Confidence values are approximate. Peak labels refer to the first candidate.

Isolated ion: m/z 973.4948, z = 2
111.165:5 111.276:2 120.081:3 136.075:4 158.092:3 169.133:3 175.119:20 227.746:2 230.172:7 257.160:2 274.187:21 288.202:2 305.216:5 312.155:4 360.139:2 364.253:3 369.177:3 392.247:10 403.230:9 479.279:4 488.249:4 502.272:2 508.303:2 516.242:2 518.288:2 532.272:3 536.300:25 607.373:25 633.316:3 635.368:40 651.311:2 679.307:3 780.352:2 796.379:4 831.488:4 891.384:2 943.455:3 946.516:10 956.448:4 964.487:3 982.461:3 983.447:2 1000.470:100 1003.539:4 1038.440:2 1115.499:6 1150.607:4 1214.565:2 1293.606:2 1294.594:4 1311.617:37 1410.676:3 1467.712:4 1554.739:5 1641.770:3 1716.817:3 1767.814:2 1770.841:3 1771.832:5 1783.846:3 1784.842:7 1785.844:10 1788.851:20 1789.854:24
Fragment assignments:
y1 +R: 175.119
y2 +V: 274.187
y3 +E: 403.230
y4 +E: 532.272
y5 +T: 633.316
y6 +Y: 796.379
y7 +F: 943.455
y8 +G: 1000.470
y9 +D: 1115.499
y10 +V: 1214.565
y11 +P: 1311.617
y12 +V: 1410.676
y13 +G: 1467.712
y14 +S: 1554.739
b1 +(+304.21)-S: 392.247
b2 +S: 479.279
b3 +G: 536.300
b4 +V: 635.368
b6 +PV: 831.488
b7 +D: 946.516
b8 +G: 1003.539
b9 +F: 1150.607
y1-17: 158.092
y2-17: 257.160
y8-18: 982.461
y8-17: 983.447
y11-18: 1293.606
y11-17: 1294.594
b3-18: 518.288
a1: 364.253
a3: 508.303
a4: 607.373
precursor-18(2+): 964.487
internal PVD: 312.155
internal TEE: 360.139
internal PVDG: 369.177
internal PVDGF: 516.242
internal PVDGFY: 679.307
immonium F: 120.081
immonium Y: 136.075
cleaved tag: 305.216
Potential peptides:
#1 (+304.21)-SSGVPVDGFYTEEVR, probability 99%
Modifications: a TMTpro tag on the N-terminus; Calculated monoisotopic mass: 1944.9754 Da; Explained intensity: 77%; Backbone bonds with an ion: 14 of 14; Source protein: Cancer-related nucleoside-triphosphatase (NTPCR, Q9BSD7); Residues: 28-42

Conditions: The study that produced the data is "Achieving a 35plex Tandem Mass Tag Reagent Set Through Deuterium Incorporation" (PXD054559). The sample was sourced from Homo sapiens. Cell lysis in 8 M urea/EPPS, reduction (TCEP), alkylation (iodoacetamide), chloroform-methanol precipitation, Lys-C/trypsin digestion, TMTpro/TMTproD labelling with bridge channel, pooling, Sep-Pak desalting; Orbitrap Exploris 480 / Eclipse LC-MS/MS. Recorded for this sample: material: cells. Digestion: trypsin. Spectra were acquired by HCD fragmentation.